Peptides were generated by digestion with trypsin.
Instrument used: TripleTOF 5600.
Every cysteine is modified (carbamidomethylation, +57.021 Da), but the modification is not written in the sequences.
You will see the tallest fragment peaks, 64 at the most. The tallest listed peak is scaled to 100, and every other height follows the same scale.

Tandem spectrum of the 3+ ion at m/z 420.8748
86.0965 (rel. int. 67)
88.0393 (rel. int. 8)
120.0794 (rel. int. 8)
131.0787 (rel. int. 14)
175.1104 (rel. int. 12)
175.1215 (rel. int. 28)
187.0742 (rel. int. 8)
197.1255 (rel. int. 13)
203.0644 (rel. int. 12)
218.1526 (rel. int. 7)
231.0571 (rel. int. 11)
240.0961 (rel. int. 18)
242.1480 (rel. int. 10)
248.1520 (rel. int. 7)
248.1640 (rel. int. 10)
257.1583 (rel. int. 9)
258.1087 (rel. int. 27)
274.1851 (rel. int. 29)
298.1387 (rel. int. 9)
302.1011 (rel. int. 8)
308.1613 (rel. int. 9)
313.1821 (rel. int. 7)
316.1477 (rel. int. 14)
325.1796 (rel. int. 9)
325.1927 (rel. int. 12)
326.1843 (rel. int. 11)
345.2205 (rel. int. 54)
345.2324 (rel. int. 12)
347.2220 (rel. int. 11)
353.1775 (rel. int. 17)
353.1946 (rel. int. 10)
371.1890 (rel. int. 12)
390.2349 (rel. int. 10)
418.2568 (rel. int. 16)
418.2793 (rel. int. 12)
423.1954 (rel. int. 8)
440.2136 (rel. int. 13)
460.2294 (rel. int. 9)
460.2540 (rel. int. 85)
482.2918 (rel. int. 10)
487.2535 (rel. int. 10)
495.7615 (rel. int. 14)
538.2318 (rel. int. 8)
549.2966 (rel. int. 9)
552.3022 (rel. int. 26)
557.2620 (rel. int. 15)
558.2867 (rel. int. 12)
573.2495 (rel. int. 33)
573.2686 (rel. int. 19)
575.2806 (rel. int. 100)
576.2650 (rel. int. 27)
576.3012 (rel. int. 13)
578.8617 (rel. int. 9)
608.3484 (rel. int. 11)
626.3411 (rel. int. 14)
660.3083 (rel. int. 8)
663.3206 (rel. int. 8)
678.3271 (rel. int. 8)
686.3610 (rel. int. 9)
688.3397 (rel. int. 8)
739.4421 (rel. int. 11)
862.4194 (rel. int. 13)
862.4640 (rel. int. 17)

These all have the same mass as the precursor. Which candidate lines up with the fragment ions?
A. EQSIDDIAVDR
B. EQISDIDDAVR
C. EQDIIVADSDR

EQISDIDDAVR, option B.

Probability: 99%
Interpreted peaks:
- 86.0965: L/I immonium
- 88.0393: D immonium
- 175.1215: y_1
- 203.0644: internal SD
- 240.0961: b_2-H2O
- 242.1480: internal QI
- 257.1583: y_2-NH3
- 258.1087: b_2
- 274.1851: y_2
- 298.1387: internal ISD-H2O
- 316.1477: internal ISD
- 345.2205: y_3
- 353.1775: b_3-H2O
- 371.1890: b_3
- 440.2136: b_4-H2O
- 460.2540: y_4
- 557.2620: y_5-H2O
- 573.2495: b_5
- 575.2806: y_5